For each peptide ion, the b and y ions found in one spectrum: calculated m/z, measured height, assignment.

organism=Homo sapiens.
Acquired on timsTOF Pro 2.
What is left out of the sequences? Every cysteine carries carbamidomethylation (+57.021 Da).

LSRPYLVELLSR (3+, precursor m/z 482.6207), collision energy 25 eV
262.151 26 y2
357.224 30 b3
375.235 65 y3
479.771 21 b8²⁺
488.319 40 y4
617.341 64 b5
617.362 82 y5
666.885 27 y11²⁺
716.430 25 y6
730.425 100 b6
829.493 45 b7
829.514 19 y7
958.536 32 b8
1071.620 10 b9

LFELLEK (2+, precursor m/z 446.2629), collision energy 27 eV
261.160 9 b2
276.155 14 y2
389.239 15 y3
390.202 22 b3
502.324 23 y4
503.286 7 b4
631.366 100 y5
778.435 88 y6

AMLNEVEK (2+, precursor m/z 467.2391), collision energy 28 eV
276.155 9 y2
316.169 10 b3
375.224 6 y3
430.212 5 b4
504.266 13 y4
559.254 3 b5
618.309 27 y5
731.393 100 y6
862.434 17 y7

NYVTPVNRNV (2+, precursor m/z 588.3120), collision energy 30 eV
278.114 35 b2
377.182 27 b3
478.230 7 b4
502.273 72 y4
674.351 27 b6
698.394 56 y6
799.442 100 y7
898.510 42 y8
944.495 25 b8

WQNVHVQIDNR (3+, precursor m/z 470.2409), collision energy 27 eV
289.162 72 y2
333.161 100 b5²⁺
404.189 70 y3
429.188 48 b3
441.233 24 y7²⁺
490.767 83 y8²⁺
517.273 54 y4
528.257 29 b4
547.789 67 y9²⁺
611.818 56 y10²⁺
645.331 46 y5
665.315 31 b5
744.400 71 y6
881.459 72 y7

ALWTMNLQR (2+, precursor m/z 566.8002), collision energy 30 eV
371.208 17 b3
416.262 14 y3
472.255 5 b4
530.305 37 y4
603.296 27 b5
661.345 71 y5
717.339 37 b6
762.393 100 y6
948.472 29 y7
1061.556 27 y8

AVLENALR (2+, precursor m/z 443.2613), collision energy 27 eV
288.203 10 y2
359.240 7 y3
413.239 16 b4
473.283 35 y4
598.320 7 b6
602.326 92 y5
715.410 100 y6
814.478 8 y7